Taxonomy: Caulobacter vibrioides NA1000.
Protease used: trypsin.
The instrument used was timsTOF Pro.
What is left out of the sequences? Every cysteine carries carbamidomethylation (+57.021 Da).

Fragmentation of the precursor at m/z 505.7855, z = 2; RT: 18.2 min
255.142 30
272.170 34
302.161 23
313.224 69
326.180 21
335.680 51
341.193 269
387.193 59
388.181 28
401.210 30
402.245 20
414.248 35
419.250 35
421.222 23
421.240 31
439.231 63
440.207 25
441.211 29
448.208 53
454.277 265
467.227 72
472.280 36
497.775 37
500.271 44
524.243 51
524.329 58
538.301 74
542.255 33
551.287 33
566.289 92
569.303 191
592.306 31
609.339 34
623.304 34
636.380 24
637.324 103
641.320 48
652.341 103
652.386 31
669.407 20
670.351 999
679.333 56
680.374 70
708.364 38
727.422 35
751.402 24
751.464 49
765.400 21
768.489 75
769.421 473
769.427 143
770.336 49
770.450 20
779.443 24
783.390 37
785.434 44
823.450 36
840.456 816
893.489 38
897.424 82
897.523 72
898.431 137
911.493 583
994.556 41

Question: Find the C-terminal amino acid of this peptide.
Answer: Lysine, K.

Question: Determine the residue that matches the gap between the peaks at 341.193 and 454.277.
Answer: The gap equals 113.084 and corresponds to leucine or isoleucine (L/I), which has a residue mass of 113.084.

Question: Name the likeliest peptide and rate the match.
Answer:
1. VAAVTDLHGK [99%]

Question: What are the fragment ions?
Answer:
341.19  y3
454.28  y4
569.30  y5
670.35  y6
335.68  y6²⁺
769.42  y7
840.46  y8
911.49  y9
652.34  y6-H2O
751.40  y7-H2O
893.49  y9-H2O
467.23  internal TDLH

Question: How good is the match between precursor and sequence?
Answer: We calculate m/z 505.7851, so the error is +0.8 ppm.

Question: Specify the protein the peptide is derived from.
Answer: TonB-dependent receptor (CCNA_00028, A0A0H3C5S7), residues 373 to 382.

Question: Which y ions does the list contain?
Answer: y3, y4, y5, y6, y7, y8 and y9.

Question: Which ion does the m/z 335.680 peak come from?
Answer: The peak at m/z 335.680 is y6²⁺: the last 6 residues (TDLHGK), charge 2+.